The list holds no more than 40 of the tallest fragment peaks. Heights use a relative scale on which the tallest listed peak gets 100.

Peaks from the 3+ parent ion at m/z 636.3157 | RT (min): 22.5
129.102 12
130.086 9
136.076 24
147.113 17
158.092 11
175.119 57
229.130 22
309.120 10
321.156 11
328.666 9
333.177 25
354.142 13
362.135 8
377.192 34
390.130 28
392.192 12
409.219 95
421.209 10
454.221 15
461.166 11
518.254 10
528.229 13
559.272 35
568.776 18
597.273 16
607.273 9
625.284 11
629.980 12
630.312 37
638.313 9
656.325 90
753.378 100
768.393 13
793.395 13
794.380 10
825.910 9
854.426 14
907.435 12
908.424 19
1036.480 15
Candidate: QGAN(deam)SRPVNQTPPPEGEK - 90%
Calculated monoisotopic mass: 1905.9181 Da
Precursor error: +3.8 ppm
Explained intensity: 67%
Bond coverage: 8 of 17
Source protein: Tumor necrosis factor receptor superfamily member 16 (NGFR, P08138)
Residues: 283-300
Precursor neutral mass: 1905.925 Da
Order taken from the database: Q1-A3, S5-Q10, P14-E15, G16-E17
Assignments: 147.113 y1+, 333.177 y3+, 559.272 y5+, 656.325 y6+, 328.666 y6++, 753.378 y7+, 377.192 y7++, 854.426 y8+, 768.393 y14++, 825.910 y15++, 129.102 y1-H2O+, 130.086 y1-NH3+, 638.313 y6-H2O+, 354.142 b4-H2O+, 597.273 b6-H2O+, 793.395 b8-H2O+, 794.380 b8-NH3+, 907.435 b9-H2O+, 908.424 b9-NH3+, 454.221 b9-H2O++, 1036.480 b10-NH3+, 518.254 b10-H2O++, 568.776 b11-H2O++, 158.092 a2+, 229.130 a3+, 630.312 p-H2O+++, 421.209 int PPPE, 607.273 int PPPEGE

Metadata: Sample species: Homo sapiens. Recorded for this sample: clinical group: histologically normal; time: adult; material: retina; extract: basic reversed-phase peptide fractionation; method: basic reversed-phase fractionation, LTQ Orbitrap Elite; fraction: 09. Protein digestion was performed with trypsin. Fragmentation type: HCD.